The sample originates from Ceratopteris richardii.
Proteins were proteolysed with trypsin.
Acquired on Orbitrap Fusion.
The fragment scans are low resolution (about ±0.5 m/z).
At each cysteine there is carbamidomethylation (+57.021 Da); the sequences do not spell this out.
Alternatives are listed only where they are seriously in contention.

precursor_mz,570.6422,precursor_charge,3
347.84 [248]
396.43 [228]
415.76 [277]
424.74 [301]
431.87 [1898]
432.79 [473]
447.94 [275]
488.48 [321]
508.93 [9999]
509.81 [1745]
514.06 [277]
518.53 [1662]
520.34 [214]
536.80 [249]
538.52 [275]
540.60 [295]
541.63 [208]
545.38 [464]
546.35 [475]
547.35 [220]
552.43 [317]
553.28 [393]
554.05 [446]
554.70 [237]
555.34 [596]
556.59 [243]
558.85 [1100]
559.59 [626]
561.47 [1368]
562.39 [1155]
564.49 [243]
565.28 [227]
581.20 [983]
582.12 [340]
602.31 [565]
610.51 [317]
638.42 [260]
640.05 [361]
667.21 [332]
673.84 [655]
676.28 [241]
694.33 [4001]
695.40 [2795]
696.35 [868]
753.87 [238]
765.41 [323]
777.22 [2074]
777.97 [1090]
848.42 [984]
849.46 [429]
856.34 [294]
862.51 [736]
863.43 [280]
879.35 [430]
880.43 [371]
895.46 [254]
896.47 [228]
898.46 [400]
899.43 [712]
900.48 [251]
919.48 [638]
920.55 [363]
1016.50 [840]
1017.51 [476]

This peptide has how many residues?
Peptide length = 16 residues.

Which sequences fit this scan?
KTSTYLPGPYGIEVGK (confidence 99%)

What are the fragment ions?
m/z 424.74: b8++
m/z 431.87: y8++
m/z 508.93: y10++
m/z 545.38: y5
m/z 554.70: b10++
m/z 581.20: b5
m/z 582.12: b5 M+1
m/z 602.31: y6
m/z 694.33: b6
m/z 753.87: b14++
m/z 765.41: y7
m/z 848.42: b8
m/z 849.46: b8 M+1
m/z 862.51: y8
m/z 863.43: y8 M+1
m/z 919.48: y9
m/z 920.55: y9 M+1
m/z 1016.50: y10
m/z 1017.51: y10 M+1

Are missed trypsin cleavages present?
1 left uncut: after K1.

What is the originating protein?
Uncharacterized protein (KP509_23G063800, A0A8T2S0L3), residues 196 to 211.